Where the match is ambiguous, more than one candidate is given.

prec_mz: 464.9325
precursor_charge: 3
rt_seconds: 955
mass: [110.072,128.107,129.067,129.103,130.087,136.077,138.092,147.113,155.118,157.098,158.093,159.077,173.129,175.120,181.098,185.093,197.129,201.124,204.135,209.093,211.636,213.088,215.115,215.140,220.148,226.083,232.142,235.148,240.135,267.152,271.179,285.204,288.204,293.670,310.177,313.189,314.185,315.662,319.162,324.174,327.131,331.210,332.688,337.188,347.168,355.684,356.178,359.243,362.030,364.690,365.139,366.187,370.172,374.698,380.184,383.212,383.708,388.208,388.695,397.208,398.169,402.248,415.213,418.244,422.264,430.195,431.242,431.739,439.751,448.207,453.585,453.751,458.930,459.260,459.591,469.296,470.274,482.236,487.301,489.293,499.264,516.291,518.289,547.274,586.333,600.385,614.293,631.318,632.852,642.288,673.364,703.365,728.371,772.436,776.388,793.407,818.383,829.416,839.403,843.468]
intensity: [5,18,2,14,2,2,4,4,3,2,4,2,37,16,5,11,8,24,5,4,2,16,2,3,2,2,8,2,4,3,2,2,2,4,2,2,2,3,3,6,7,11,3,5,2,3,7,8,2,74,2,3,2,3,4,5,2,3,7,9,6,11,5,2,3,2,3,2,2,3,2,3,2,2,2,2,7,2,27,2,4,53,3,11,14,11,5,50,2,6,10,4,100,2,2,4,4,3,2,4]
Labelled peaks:
- 487.301: y4
- 175.120: y1
- 600.385: y5
- 397.208: b6++
- 359.243: y3
- 388.695: b6-NH3++
- 470.274: y4-NH3
- 324.174: b5-NH3++
- 110.072: H immonium
- 158.093: y1-NH3
- 793.407: b6
- 843.468: y7
- 453.751: b7++
- 332.688: b5++
- 267.152: b4-NH3++
- 388.208: b6-H2O++
- 422.264: b3
- 288.204: y2
- 271.179: y2-NH3
- 459.591: parent-NH3+++ M+1
- 285.204: b2
- 459.260: parent-NH3+++
- 632.852: y10++
- 776.388: b6-NH3
- 211.636: b3++
- 458.930: parent-H2O+++
Peptide call: KRHQNEIQAIR
Reliability: 0.99
PTMs: none
Calculated mass: 1391.7746 Da
Explained intensity: 18%
Bonds covered: 10 of 10
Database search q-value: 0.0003
Protein: Eukaryotic translation initiation factor 3 subunit A (eIF3a, Q9VN25)
Location: 625-635
Taxon: Drosophila melanogaster
Probable co-eluting peptide: EPGVVEDGK, 2+, precursor 465.23. Ions: y1 147.113, y2 204.135, y3 319.162, y4 448.207, y5 547.274, y7 703.365

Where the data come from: Taxon: Drosophila melanogaster. The protease used was trypsin.